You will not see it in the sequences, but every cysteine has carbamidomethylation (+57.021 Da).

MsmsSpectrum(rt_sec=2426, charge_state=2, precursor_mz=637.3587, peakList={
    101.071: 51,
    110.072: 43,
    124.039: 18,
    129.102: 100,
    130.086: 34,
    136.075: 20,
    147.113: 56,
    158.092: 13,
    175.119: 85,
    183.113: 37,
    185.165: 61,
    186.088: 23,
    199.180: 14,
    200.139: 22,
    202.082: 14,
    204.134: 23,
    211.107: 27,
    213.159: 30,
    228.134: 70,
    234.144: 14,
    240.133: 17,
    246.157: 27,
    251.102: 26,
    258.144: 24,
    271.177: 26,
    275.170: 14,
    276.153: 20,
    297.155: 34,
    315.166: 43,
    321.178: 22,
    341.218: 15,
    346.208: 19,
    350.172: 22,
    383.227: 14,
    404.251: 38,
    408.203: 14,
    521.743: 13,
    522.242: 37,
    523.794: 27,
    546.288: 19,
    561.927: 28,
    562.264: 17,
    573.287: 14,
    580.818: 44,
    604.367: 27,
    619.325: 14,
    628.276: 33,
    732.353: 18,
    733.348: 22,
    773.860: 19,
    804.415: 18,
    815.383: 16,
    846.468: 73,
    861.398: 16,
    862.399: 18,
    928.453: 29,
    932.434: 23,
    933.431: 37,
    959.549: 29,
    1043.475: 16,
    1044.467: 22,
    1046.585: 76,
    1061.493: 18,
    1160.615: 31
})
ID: INSLNQSIKEK
Confidence: confident, 99%
Modifications: none
Precursor error: -0.7 ppm
Matched intensity: 44%
Source protein: Armadillo repeat-containing protein 10 (Armc10, Q9D0L7)
Protein positions: 110-120
Organism: Mus musculus
Neutral mass: 1272.703 Da
Residues the ladder does not order: N5-Q6, S7-I8
Fragment assignments:
129.102	y1-H2O
1046.585	y9
846.468	y7
228.134	b2
147.113	y1
101.071	immonium Q
580.818	y10²⁺
315.166	b3
404.251	y3
130.086	y1-NH3
297.155	b3-H2O
1160.615	y10
959.549	y8
211.107	b2-NH3
604.367	y5
523.794	y9²⁺
258.144	y2-H2O
200.139	a2
276.153	y2

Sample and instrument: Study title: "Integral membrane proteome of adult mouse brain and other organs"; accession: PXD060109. Biological source: Mus musculus. Experimental condition: genotype: wild type; material: lung; extract: integral membrane fraction (carbonate-extracted); time: adult. The protein sample was treated with trypsin for digestion.